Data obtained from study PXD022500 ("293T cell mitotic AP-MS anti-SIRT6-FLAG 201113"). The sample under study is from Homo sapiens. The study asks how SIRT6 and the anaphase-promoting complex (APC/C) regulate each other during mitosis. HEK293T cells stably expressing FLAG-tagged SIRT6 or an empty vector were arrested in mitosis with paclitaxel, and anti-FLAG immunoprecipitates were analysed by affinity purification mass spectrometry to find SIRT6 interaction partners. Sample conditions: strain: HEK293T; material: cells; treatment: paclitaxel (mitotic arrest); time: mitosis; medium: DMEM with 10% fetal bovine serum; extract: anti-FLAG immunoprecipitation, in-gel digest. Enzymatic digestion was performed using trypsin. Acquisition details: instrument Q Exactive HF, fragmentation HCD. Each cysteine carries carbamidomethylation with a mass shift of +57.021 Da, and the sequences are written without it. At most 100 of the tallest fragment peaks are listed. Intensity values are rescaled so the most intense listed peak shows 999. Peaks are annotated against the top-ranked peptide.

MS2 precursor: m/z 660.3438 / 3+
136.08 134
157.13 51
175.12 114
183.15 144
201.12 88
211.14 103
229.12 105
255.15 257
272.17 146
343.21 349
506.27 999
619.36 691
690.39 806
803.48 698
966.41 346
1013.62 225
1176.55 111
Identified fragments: 175.12 y1 | 272.17 y2 | 343.21 y3 | 506.27 y4 | 619.36 y5 | 690.39 y6 | 803.48 y7 | 1013.62 y9 | 229.12 b2 | 966.41 b9 | 1176.55 b11 | 255.15 y2-NH3 | 201.12 a2 | 183.15 int(PL-CO) | 211.14 int(PL) | 136.08 immonium Y
Proposed peptide: LDVSSDSFDPLLALYAPR, probability 0.99
PTMs: none; Elemental formula: C90H139N21O29; Theoretical neutral mass: 1978.0048 Da; Precursor mass error: +2.4 ppm; Intensity explained: 99%; Bond coverage: 9 of 17; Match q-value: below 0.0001; Precursor neutral mass: 1978.010 Da